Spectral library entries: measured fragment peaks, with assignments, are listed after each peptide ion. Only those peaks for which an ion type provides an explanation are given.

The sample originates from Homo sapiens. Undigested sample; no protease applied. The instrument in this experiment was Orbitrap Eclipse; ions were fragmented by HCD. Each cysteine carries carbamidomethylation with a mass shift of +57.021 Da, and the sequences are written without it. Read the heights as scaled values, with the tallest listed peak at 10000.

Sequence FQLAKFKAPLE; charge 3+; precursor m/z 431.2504
[120.079,10000] <imm F>
[130.049,1658] <y1-H2O>
[148.059,3687] <y1>
[183.148,937] <int PL-CO>
[200.139,468] <int AK>
[211.144,570] <int PL>
[259.106,815] <b2-NH3>
[261.145,275] <y2>
[276.134,2969] <b2>
[347.210,324] <int AKF>
[358.198,856] <y3>
[389.222,468] <b3>
[416.754,219] <y7++>
[429.236,297] <y4>
[458.769,367] <b8-H2O++>
[467.787,258] <b8++>
[475.305,324] <int AKFK>
[508.811,820] <y9++>
[516.305,449] <b9++>
[557.327,640] <y5>
[563.831,254] <b10-H2O++>
[564.331,1107] <b10-NH3++>
[571.324,394] <b5-NH3>
[572.840,644] <b10++>
[704.396,609] <y6>
[735.422,205] <b6>
[934.566,317] <b8>
P(correct): 0.99

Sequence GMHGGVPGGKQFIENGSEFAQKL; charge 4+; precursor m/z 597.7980
[120.078,4759] <imm F>
[132.100,801] <y1>
[260.193,3771] <y2>
[303.681,691] <y5++>
[308.111,1355] <b3-H2O>
[326.120,1492] <b3>
[347.162,647] <b8++>
[351.175,1177] <int HGGV>
[370.241,1241] <y3-H2O>
[371.222,1686] <y3-NH3>
[383.148,1127] <b4>
[388.254,1097] <y3>
[440.166,1654] <b5>
[459.283,2613] <y4>
[511.238,1934] <a6>
[521.221,726] <b6-H2O>
[522.917,831] <b16+++>
[539.232,10000] <b6>
[577.277,2758] <b12++>
[593.526,1244] <p-NH3++++>
[606.347,4412] <y5>
[633.818,2015] <b13++>
[698.335,1869] <b14++>
[735.391,2255] <y6>
[818.876,926] <b17-NH3++>
[822.427,1265] <y7>
[878.416,1043] <b10>
[883.400,1192] <b18-NH3++>
[891.907,1453] <b18++>
[892.403,1783] <b18++ isotope>
P(correct): 0.99

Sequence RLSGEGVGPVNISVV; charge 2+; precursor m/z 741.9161
[155.080,919] <int GP>
[159.111,2128] <int SV-CO>
[169.132,1126] <int PV-CO>
[187.106,2065] <int SV>
[197.126,397] <int PV>
[200.138,766] <int NI-CO>
[217.154,1482] <y2>
[228.134,1134] <int NI>
[254.151,479] <int VGP>
[270.193,390] <b2>
[297.156,2461] <int NIS-H2O>
[304.189,386] <y3>
[311.173,1436] <int PVN>
[315.166,474] <int NIS>
[357.224,621] <b3>
[368.194,2194] <int GPVN>
[378.696,499] <b8++>
[414.243,417] <b4>
[427.230,1331] <b9++>
[476.766,1163] <b10++>
[524.780,530] <b11-H2O++>
[533.788,1538] <b11++>
[543.286,2001] <b5>
[590.326,3762] <b12++>
[600.306,1783] <b6>
[624.837,3147] <b13-H2O++>
[633.844,1182] <b13++>
[671.382,3696] <a7>
[674.369,557] <b14-H2O++>
[674.871,638] <b14-NH3++>
[681.363,530] <b7-H2O>
[683.370,602] <b14++>
[699.378,7554] <b7>
[738.383,1161] <b8-H2O>
[756.400,10000] <b8>
[836.424,745] <b9-NH3>
[924.522,4155] <a10>
[952.520,7349] <b10>
[1038.562,1433] <a11>
[1049.532,715] <b11-NH3>
[1066.561,8052] <b11>
[1179.642,2659] <b12>
[1248.662,4529] <b13-H2O>
[1266.675,2484] <b13>
P(correct): 0.99

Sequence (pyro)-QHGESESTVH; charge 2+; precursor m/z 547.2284
[156.075,10000] <y1>
[161.092,149] <int ST-CO>
[187.072,191] <int GE>
[189.086,261] <int ST>
[195.086,142] <int HG>
[199.069,207] <int ES-H2O>
[217.080,397] <int ES>
[221.102,4258] <a2>
[237.135,238] <y2-H2O>
[249.097,6621] <b2>
[255.143,1359] <y2>
[274.104,169] <int GES>
[306.119,2686] <b3>
[356.192,356] <y3>
[407.169,1012] <a4>
[435.162,2822] <b4>
[443.223,613] <y4>
[491.718,319] <y9++>
[504.187,937] <b5-H2O>
[522.194,1056] <b5>
[538.224,1637] <p-H2O++>
[572.267,431] <y5>
[633.227,1136] <b6-H2O>
[651.235,1541] <b6>
[659.299,1721] <y6>
[720.257,733] <b7-H2O>
[738.263,363] <b7>
[788.342,574] <y7>
[821.305,1467] <b8-H2O>
[827.346,366] <y8-H2O>
[845.360,2546] <y8>
[920.372,1032] <b9-H2O>
P(correct): 0.99

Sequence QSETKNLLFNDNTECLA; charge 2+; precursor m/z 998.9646
[120.079,6344] <imm F>
[133.042,6453] <imm C(cam)>
[188.104,2590] <a2>
[198.088,4618] <b2-H2O>
[199.071,3217] <b2-NH3>
[203.139,3568] <y2>
[216.097,6809] <b2>
[327.129,3770] <b3-H2O>
[328.118,2486] <b3-NH3>
[341.218,3105] <int NLL>
[345.144,5494] <b3>
[363.171,6728] <y3>
[377.145,2152] <int FND>
[391.126,3084] <int TEC>
[403.163,1911] <int ECL>
[428.178,3390] <b4-H2O>
[429.163,5043] <b4-NH3>
[670.320,2391] <b6-H2O>
[671.304,7716] <b6-NH3>
[688.325,2645] <b6>
[783.406,4739] <b7-H2O>
[784.386,9634] <b7-NH3>
[801.398,5442] <b7>
[896.489,5836] <b8-H2O>
[897.474,10000] <b8-NH3>
[914.483,5954] <b8>
[1043.542,3613] <b9-H2O>
[1044.529,3998] <b9-NH3>
[1175.606,3113] <b10>
[1273.622,4361] <b11-NH3>
[1290.623,2854] <b11>
P(correct): 0.99